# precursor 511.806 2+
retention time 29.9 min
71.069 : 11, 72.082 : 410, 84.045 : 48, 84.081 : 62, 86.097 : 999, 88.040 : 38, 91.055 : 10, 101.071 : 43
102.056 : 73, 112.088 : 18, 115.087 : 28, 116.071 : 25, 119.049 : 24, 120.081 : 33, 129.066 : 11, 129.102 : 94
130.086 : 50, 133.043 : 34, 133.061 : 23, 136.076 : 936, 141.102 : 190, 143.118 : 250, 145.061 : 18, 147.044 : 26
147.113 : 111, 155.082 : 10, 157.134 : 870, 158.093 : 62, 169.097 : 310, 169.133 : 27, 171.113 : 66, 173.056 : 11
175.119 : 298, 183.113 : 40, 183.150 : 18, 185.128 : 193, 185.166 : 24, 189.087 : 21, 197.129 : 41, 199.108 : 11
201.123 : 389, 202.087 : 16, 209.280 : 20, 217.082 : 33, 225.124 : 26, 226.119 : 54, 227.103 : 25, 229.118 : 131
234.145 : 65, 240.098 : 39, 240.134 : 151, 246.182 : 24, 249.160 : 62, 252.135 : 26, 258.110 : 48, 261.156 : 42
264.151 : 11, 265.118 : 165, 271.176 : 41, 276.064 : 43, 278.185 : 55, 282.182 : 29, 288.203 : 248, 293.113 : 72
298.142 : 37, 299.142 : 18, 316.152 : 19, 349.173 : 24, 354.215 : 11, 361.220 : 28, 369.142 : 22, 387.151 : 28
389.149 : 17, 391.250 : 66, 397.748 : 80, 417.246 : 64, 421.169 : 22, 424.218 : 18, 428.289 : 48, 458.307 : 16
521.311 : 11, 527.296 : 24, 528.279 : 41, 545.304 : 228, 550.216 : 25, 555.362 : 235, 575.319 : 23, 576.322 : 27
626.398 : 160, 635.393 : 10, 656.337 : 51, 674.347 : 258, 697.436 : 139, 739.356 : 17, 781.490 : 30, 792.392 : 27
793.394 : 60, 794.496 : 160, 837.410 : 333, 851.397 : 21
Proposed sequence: VEPAAPLAVR, almost certain, 99%
Matched intensity: 36% | Bond coverage: 6 of 9 | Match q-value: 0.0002 | Species: Felis catus | Neutral mass: 1021.597 Da
Fragment ions:
72.082  immonium V
84.045  immonium E-H2O
86.097  immonium L/I
102.056  immonium E
112.088  immonium R-NH3
158.093  y1-NH3
175.119  y1
201.123  a2
229.118  b2
240.134  int PAA
278.185  y5^2
282.182  int APL
298.142  int EPA
397.748  y8^2
458.307  y4
521.311  int PAAPLA
555.362  y5
626.398  y6
697.436  y7
794.496  y8
Probably co-isolated: ALYEQEIR, charge 2, m/z 511.27; its peaks: b2 185.128, y2 288.203, y3 417.246, y4 545.304, y5 674.347, y6 837.410

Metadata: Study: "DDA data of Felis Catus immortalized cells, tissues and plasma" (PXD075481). Origin (species): Felis catus. enzyme=trypsin. Acquisition details: instrument Q Exactive HF, fragmentation HCD.